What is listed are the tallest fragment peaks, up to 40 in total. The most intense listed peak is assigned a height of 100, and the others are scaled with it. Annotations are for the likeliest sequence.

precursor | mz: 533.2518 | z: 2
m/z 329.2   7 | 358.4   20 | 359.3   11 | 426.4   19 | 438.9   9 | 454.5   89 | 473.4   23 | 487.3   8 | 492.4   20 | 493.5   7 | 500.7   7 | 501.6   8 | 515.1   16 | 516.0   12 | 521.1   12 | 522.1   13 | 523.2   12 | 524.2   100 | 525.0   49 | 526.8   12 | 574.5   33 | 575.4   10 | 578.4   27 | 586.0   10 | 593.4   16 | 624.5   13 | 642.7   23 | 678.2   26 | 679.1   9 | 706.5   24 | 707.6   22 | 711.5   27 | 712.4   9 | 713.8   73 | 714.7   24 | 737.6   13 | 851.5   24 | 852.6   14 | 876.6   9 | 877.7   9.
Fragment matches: 473.4 [y5+], 574.5 [y6+], 737.6 [y7+], 851.5 [y8+], 426.4 [y8++], 329.2 [b3+], 492.4 [b4+], 593.4 [b5+], 524.2 [prec-H2O++], 493.5 [b4+ isotope], 852.6 [y8+ isotope]
Peptide call: DVNYTGPGSR
Probability correct: 0.90
Elemental formula: C44H68N14O17
Calculated mass: 1064.4887 Da
Backbone bonds with an ion: 4 of 9

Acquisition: Sample: Selaginella moellendorffii. The sample: run type: fraction series; material: green tissue; extract: native protein extract, size exclusion chromatography; fraction: SEC fraction 06. The peptides come from proteins digested with trypsin. Source instrument: Orbitrap Fusion Lumos. Fragment masses are of low resolution, good to about 0.5 m/z.